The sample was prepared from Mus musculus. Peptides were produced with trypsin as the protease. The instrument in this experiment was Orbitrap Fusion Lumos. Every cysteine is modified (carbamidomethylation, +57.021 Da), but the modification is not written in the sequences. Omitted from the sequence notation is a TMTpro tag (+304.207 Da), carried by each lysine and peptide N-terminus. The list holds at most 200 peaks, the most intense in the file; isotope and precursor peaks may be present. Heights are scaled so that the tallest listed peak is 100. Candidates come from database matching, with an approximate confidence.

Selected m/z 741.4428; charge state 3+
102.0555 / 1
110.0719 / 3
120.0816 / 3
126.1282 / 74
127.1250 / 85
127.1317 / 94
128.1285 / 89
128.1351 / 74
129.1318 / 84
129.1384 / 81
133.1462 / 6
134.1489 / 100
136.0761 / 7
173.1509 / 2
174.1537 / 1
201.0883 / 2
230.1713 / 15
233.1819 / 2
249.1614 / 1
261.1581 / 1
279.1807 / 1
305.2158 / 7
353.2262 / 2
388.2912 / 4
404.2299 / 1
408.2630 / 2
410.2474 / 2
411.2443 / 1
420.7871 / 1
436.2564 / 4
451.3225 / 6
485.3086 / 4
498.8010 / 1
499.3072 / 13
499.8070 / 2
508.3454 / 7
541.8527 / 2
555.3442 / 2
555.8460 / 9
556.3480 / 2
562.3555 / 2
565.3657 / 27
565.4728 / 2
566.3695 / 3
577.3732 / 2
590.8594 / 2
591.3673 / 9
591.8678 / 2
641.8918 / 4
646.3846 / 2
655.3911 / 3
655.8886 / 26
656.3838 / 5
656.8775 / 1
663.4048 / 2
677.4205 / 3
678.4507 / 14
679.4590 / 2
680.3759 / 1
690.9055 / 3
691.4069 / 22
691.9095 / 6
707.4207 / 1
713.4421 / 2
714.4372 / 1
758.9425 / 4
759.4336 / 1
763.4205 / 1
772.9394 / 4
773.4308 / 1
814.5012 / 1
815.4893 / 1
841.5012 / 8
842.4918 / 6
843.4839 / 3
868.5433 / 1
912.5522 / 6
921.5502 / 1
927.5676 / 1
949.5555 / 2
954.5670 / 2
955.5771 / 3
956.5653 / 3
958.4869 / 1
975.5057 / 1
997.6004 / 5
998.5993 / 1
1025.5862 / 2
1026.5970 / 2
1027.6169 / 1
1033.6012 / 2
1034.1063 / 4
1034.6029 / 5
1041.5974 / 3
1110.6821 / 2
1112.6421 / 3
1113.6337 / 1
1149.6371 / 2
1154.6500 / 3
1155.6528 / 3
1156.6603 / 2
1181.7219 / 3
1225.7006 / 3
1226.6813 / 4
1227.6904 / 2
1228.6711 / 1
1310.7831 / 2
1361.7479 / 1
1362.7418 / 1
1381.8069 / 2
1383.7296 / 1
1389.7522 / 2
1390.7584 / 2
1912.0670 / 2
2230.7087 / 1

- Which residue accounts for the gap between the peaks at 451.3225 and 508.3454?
  The observed gap, 57.0229, agrees with the residue mass of glycine (G), 57.0215.

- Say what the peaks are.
  y1 (451.3225) | y2 (508.3454) | y3 (565.3657) | y4 (678.4507) | y5 (841.5012) | y6 (912.5522) | y7 (1041.5974) | y8 (1112.6421) | y9 (1225.7006) | b1 (436.2564) | b3 (997.6004) | b3++ (499.3072) | b4 (1110.6821) | b4++ (555.8460) | b5 (1181.7219) | b5++ (591.3673) | b6 (1310.7831) | b6++ (655.8886) | b7 (1381.8069) | b7++ (691.4069) | b8++ (772.9394) | a1 (408.2630) | AE internal (201.0883) | KE internal (562.3555) | imm(E) (102.0555) | imm(Y) (136.0761) | whole tag (305.2158) | reporter ion (126.1282) | reporter ion (127.1250) | reporter ion (127.1317) | reporter ion (128.1285) | reporter ion (128.1351) | reporter ion (129.1318) | reporter ion (129.1384) | reporter ion (133.1462) | reporter ion (134.1489) | b3++ iso1 (499.8070) | b4++ iso1 (556.3480) | y3 iso1 (566.3695) | b5++ iso1 (591.8678) | y4 iso1 (679.4590) | b7++ iso1 (691.9095) | b3 iso1 (998.5993)

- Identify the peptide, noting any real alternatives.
  MKEIAEAYLGGK (0.99)

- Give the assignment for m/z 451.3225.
  m/z 451.3225 represents y1, namely the last residue (K), charge 1+.

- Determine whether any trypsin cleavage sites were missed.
  1: after K2.

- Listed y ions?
  y1, y2, y3, y4, y5, y6, y7, y8 and y9.